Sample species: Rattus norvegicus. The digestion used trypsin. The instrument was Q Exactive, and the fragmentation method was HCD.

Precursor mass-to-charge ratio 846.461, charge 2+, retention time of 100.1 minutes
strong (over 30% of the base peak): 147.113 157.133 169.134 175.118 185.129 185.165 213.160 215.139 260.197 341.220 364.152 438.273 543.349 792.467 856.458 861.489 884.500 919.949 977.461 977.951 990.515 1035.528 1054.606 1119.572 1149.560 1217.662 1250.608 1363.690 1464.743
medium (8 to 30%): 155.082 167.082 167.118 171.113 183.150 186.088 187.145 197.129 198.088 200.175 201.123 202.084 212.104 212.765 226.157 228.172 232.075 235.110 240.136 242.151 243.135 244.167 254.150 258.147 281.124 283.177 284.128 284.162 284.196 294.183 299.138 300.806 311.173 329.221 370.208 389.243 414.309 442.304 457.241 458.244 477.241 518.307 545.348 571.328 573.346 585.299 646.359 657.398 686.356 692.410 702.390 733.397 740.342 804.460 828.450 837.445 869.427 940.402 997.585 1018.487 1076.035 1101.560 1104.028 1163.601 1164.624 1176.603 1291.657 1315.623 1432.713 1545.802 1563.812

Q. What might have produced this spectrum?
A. KVTLMEEGFNPSVIK (strong)

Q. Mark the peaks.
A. 147.113 [y1], 200.175 [a2], 228.172 [b2], 260.197 [y2], 281.124 [NPS-H2O internal], 284.162 [PSV internal], 299.138 [NPS internal], 329.221 [b3], 414.309 [a4], 442.304 [b4], 543.349 [y5], 545.348 [a5], 573.346 [b5], 657.398 [y6], 702.390 [b6], 804.460 [y7], 837.445 [p-H2O++], 861.489 [y8], 990.515 [y9], 1018.487 [b9-NH3], 1035.528 [b9], 1101.560 [y10-H2O], 1119.572 [y10], 1149.560 [b10], 1250.608 [y11], 1315.623 [b12-H2O], 1363.690 [y12], 1432.713 [b13], 1464.743 [y13], 1545.802 [b14], 1563.812 [y14]
Further peaks fit a co-eluting peptide: YAEIYGISSAHTLLR, 2+, precursor 847.45. Ions: 175.118 [y1], 235.110 [b2], 364.152 [b3], 884.500 [y8], 997.585 [y9], 1054.606 [y10], 1217.662 [y11]